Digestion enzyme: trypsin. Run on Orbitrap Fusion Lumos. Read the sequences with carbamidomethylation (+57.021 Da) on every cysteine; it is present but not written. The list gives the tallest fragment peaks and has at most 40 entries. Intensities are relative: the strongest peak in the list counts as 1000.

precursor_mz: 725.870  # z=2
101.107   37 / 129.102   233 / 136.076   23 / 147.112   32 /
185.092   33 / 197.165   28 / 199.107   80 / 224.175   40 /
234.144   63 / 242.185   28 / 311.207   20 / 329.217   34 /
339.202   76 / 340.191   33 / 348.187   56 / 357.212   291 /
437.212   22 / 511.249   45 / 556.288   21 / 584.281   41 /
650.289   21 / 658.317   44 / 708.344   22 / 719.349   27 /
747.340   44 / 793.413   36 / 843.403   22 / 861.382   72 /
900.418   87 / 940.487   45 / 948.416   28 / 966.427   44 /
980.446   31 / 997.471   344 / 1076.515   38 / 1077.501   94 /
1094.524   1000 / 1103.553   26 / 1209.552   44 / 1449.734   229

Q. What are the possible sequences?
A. KLDPPGGQFYNSK - very high, 99%

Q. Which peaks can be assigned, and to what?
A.
m/z 101.107: a1
m/z 129.102: y1-H2O
m/z 136.076: Imm-Y
m/z 147.112: y1
m/z 224.175: b2-H2O
m/z 234.144: y2
m/z 242.185: b2
m/z 329.217: a3
m/z 339.202: b3-H2O
m/z 348.187: y3
m/z 357.212: b3
m/z 437.212: int(PPGGQ)
m/z 511.249: y4
m/z 584.281: int(PPGGQF)
m/z 650.289: int(PGGQFY)
m/z 658.317: y5
m/z 793.413: b8
m/z 843.403: y7
m/z 900.418: y8
m/z 940.487: b9
m/z 980.446: y9-NH3
m/z 997.471: y9
m/z 1076.515: y10-H2O
m/z 1077.501: y10-NH3
m/z 1094.524: y10
m/z 1103.553: b10
m/z 1209.552: y11

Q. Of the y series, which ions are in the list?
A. y1, y2, y3, y4, y5, y7, y8, y9, y10 and y11.

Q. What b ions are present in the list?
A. b2, b3, b8, b9 and b10.